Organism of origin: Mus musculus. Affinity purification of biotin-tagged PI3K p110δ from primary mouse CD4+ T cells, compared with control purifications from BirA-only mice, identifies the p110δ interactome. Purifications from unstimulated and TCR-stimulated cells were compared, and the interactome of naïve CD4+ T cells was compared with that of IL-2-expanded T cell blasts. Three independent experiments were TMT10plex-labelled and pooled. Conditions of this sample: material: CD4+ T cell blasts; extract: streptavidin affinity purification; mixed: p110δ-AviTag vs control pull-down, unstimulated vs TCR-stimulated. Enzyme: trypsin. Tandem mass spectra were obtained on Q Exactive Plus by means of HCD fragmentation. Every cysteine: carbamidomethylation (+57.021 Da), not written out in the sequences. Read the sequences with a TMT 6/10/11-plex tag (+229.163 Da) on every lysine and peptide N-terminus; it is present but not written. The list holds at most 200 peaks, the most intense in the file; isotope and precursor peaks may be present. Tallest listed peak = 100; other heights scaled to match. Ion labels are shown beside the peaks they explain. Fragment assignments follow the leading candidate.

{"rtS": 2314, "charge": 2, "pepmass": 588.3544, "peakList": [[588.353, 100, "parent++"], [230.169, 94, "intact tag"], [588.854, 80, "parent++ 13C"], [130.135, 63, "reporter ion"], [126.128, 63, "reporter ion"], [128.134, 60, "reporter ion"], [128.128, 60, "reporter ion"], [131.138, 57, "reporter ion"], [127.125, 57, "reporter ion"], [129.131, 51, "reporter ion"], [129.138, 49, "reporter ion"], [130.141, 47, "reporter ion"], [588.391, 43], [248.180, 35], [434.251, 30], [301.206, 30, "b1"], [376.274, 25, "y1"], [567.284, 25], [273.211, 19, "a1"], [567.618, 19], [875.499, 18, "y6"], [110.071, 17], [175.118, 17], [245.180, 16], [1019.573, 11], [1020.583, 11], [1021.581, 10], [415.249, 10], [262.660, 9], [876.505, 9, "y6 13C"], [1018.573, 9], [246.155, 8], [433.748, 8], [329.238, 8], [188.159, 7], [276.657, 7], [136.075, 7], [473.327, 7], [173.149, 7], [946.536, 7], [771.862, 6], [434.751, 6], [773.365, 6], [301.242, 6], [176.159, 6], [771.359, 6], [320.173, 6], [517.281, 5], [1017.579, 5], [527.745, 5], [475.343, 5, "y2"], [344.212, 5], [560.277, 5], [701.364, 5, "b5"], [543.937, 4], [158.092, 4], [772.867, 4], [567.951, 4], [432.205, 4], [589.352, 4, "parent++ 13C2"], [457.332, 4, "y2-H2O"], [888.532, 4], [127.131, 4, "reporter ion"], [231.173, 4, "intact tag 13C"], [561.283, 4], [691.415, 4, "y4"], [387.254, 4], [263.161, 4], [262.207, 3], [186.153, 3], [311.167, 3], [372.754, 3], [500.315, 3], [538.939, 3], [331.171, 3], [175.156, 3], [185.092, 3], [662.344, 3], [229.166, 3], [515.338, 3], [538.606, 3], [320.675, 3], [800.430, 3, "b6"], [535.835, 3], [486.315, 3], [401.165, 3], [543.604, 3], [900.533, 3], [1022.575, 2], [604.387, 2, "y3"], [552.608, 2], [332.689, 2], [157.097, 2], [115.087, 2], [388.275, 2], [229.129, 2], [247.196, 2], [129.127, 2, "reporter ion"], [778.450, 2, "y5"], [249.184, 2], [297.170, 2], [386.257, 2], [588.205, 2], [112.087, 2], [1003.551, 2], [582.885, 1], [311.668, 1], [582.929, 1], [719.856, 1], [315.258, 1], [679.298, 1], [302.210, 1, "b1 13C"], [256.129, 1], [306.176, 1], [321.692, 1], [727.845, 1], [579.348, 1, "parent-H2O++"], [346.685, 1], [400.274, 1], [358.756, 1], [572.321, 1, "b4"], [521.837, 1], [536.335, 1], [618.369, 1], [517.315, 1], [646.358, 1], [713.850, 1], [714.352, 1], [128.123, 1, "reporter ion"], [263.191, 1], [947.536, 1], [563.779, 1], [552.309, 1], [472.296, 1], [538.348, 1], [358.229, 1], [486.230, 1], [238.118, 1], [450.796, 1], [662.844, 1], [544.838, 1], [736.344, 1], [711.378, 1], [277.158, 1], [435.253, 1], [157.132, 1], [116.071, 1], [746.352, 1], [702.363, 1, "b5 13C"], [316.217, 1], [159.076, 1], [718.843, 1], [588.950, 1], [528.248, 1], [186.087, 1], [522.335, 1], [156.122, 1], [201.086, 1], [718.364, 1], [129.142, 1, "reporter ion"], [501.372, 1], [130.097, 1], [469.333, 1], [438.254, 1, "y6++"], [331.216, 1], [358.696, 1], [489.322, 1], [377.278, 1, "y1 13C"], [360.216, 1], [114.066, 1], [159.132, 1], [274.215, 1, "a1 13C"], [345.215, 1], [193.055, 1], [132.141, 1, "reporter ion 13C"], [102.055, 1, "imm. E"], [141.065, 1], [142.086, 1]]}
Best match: APSSEVK
Match confidence: 0.99
Next best: none
PTMs: only the fixed ones; Elemental formula: C46[13C]8H92N10[15N]2O16; Mass error: -1.8 ppm; Bonds covered: 6 of 6; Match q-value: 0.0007; Measured neutral mass: 1174.694 Da